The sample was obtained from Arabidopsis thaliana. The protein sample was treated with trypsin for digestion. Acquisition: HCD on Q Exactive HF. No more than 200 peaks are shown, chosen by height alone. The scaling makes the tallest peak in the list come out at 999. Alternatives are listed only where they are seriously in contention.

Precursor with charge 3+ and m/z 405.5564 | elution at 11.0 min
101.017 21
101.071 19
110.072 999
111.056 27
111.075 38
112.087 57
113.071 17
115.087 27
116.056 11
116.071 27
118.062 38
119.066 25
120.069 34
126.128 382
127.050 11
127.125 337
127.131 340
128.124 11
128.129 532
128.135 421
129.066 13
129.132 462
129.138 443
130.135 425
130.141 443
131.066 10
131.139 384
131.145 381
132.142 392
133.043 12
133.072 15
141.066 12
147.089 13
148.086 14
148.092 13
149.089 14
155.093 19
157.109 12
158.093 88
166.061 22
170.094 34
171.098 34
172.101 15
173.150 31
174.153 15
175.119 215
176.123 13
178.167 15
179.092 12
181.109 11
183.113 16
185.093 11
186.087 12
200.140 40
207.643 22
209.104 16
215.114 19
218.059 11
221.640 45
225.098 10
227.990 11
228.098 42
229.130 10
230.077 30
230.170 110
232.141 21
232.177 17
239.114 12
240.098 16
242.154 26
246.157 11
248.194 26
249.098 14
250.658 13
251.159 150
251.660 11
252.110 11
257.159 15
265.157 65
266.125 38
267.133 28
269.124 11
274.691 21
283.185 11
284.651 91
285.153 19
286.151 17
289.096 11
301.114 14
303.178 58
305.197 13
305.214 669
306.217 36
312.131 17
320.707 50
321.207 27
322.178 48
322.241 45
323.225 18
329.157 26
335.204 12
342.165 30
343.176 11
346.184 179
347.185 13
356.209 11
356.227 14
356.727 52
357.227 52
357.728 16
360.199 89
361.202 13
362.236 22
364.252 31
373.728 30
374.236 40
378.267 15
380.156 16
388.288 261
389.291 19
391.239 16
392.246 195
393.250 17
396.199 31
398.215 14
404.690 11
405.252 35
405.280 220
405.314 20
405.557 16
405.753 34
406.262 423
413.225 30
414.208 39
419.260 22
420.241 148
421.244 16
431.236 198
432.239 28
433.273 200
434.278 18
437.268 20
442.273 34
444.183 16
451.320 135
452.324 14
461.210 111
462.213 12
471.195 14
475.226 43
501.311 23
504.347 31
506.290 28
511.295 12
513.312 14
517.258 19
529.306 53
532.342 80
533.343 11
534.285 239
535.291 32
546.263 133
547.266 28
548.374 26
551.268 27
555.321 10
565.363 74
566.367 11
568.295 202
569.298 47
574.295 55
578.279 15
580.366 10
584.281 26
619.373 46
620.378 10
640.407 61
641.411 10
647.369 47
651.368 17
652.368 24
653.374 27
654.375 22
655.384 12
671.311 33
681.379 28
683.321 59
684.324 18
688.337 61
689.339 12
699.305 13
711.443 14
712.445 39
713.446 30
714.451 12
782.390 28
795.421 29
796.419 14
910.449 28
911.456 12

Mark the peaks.
- 175.119: y(1)+
- 246.157: y(2)+
- 360.199: y(3)+
- 475.226: y(4)+
- 546.263: y(5)+
- 683.321: y(6)+
- 342.165: y(6)++
- 782.390: y(7)+
- 433.273: b(1)+
- 532.342: b(2)+
- 335.204: b(3)++
- 157.109: y(1)-H2O+
- 158.093: y(1)-NH3+
- 229.130: y(2)-NH3+
- 343.176: y(3)-NH3+
- 652.368: b(3)-NH3+
- 504.347: a(2)+
- 405.557: parent+++
- 301.114: internal ADN
- 101.071: immonium Q
- 110.072: immonium H
- 112.087: immonium R-NH3
- 305.214: tag ion
- 126.128: reporter
- 127.125: reporter
- 127.131: reporter
- 128.124: reporter
- 128.129: reporter
- 128.135: reporter
- 129.132: reporter
- 129.138: reporter
- 130.135: reporter
- 130.141: reporter
- 131.139: reporter
- 131.145: reporter
- 132.142: reporter
- 111.075: immonium H 13C
- 176.123: y(1)+ 13C
- 306.217: tag ion 13C
- 361.202: y(3)+ 13C
- 434.278: b(1)+ 13C
- 533.343: b(2)+ 13C
- 547.266: y(5)+ 13C
- 684.324: y(6)+ 13C

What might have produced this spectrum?
[TMTpro]-QVHADNAR, 0.99

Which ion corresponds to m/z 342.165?
mz=342.165; ion=y(6)++; description=the last 6 residues (HADNAR), charge 2+

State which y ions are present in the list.
y1, y2, y3, y4, y5, y6 and y7.